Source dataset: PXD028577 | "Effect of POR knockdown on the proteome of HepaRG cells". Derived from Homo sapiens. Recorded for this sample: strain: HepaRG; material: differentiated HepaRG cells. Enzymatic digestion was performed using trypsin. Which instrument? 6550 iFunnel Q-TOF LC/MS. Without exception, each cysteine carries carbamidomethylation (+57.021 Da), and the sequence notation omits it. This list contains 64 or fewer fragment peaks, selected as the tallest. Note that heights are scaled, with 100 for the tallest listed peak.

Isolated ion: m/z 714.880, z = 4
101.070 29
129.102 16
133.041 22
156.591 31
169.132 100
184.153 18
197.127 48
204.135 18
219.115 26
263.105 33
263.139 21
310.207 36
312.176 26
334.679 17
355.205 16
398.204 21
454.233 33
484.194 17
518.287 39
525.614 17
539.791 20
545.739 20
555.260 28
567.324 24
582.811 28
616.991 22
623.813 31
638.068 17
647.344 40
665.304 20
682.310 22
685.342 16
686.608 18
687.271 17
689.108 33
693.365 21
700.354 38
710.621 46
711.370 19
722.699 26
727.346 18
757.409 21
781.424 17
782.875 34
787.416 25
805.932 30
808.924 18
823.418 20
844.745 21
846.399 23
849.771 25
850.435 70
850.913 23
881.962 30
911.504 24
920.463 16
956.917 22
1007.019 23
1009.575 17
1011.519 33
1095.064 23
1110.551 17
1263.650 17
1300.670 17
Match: none found